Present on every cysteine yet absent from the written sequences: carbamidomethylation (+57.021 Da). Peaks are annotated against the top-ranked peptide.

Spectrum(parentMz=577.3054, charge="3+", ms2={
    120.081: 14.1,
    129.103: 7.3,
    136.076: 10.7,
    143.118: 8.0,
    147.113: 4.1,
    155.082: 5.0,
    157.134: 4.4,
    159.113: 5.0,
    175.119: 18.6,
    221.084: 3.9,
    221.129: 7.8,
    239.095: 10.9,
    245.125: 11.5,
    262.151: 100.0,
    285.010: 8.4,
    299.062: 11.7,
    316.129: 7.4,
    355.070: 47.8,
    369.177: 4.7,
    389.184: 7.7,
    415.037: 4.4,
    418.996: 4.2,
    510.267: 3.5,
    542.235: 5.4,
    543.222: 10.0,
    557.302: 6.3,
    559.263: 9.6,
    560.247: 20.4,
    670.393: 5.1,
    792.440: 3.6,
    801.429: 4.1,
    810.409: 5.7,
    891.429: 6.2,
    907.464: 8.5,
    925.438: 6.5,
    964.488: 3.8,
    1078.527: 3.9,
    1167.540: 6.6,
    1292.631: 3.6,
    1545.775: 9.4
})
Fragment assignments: 129.103 = y1-H2O, 136.076 = imm. Y, 147.113 = y1, 157.134 = a2, 557.302 = y5, 670.393 = y6, 801.429 = y7, 964.488 = y8, 1078.527 = y9, 1292.631 = y11, 1545.775 = y14
Peptide matches:
#1 LAPGVDVNYMLHTTAK - 0.90
Modified residues: none
Calculated mass: 1728.8869 Da
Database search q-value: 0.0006
Protein match: Ubiquinone biosynthesis O-methyltransferase (ubiG, A0A156YJQ2)
Protein's organism: Enterobacter cloacae
Residues the ladder does not order: L1-A2, P3-V5, D6-V7, H12-A15

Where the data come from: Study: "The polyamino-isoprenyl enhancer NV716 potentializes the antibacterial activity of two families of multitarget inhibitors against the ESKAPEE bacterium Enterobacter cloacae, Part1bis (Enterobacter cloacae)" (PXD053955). This one is from Enterobacter cloacae. Sample details: strain: ATCC 23355; material: cell lysate; extract: streptavidin enrichment of click-labelled proteins. The digesting enzyme was trypsin. Measured on Q Exactive Plus. Processing: isotope clusters collapsed and converted to charge 1; other peaks left as measured.